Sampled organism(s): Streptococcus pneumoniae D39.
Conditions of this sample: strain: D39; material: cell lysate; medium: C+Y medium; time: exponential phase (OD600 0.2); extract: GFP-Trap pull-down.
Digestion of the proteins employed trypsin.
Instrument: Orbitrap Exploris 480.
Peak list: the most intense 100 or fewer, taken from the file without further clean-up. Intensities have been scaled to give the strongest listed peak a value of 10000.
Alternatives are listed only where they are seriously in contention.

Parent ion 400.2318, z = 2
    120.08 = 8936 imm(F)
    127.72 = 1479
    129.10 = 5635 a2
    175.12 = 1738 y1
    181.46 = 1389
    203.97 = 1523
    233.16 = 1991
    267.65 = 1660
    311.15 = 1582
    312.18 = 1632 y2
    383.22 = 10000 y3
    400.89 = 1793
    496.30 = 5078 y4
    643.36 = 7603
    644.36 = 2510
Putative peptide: GVFIAHR (confidence 0.99)
Mods: none | Mass error: -1.3 ppm | Matched intensity: 61% | Backbone bonds with an ion: 4 of 6 | Order not shown by the fragments: G1-F3